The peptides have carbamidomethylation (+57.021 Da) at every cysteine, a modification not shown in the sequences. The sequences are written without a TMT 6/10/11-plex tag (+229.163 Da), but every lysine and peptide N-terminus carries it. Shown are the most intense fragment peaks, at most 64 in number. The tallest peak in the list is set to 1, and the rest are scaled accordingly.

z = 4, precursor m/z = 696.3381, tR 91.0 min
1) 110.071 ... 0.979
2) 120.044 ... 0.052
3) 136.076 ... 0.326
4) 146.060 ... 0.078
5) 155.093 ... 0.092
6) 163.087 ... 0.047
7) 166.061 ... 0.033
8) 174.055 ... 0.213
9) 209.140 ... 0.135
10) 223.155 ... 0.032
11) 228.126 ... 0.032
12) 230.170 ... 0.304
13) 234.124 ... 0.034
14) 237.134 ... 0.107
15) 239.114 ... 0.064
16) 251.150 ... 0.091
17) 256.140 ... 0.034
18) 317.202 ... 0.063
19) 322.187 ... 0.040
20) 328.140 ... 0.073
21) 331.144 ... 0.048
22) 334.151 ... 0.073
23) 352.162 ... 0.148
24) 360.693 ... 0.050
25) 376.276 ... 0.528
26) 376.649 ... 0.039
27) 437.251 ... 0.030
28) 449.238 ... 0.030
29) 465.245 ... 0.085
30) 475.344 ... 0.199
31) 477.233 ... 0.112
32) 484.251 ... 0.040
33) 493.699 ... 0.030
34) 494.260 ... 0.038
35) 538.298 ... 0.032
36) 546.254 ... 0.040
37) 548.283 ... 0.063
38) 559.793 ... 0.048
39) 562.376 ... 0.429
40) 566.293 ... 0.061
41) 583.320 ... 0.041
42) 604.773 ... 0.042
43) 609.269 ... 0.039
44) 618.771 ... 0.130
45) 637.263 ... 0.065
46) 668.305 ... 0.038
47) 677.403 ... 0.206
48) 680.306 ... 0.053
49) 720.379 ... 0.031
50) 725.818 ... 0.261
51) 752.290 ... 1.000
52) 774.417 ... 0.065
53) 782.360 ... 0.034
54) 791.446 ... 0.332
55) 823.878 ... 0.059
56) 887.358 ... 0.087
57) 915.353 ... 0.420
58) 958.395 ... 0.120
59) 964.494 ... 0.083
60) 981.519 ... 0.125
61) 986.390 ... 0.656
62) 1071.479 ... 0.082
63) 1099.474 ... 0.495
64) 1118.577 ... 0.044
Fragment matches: b4 at 752.290; imm(H) at 110.071; b6 at 986.390; y1 at 376.276; b7 at 1099.474; y3 at 562.376; b5 at 915.353; y5 at 791.446; imm(Y) at 136.076; cleaved tag at 230.170; b10²⁺ at 725.818; y4 at 677.403; y2 at 475.344; int. HVD at 352.162; int. HV-CO at 209.140; b8²⁺ at 618.771; y6 at 981.519; a6 at 958.395; b2 at 477.233; int. HV at 237.134; int. LH at 251.150; a5 at 887.358; int. LHVD at 465.245; y6-NH3 at 964.494; a7 at 1071.479; int. HW(kyn) at 328.140; b3 at 637.263; y5-NH3 at 774.417; int. TH at 239.114; b1 at 317.202; b12-H2O²⁺ at 823.878; y7²⁺ at 559.793; y7 at 1118.577; int. ALH at 322.187; a3 at 609.269; b9²⁺ at 668.305; b11²⁺ at 782.360; int. LH-CO at 223.155; a2 at 449.238
Best match: SCCDYALHVDITHW(kyn)NDSVK (90%)
Modified residues: oxidation to kynurenine on W14
Elemental formula: C114[13C]8H186N30[15N]2O38S2
Theoretical neutral mass: 2781.3256 Da
Precursor mass error: -0.8 ppm
From protein: Dihydropyrimidinase-related protein 3 (Dpysl3, Q62188)
Position in protein: 131-149
Species: Mus musculus

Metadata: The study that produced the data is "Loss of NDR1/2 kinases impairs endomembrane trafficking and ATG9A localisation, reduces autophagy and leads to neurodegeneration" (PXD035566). The sample comes from Mus musculus. Sample conditions: strain: C57BL/6J background; material: hippocampus; time: postnatal day 20; extract: total proteome (phospho-enrichment flow-through), high-pH reversed-phase fraction; tmt mix: 5 control and 5 Ndr1/2 double knockout hippocampi; fraction: high-pH fraction 4. The protein sample was treated with trypsin for digestion. The fragmentation method was HCD, and the measurements were made on Orbitrap Eclipse.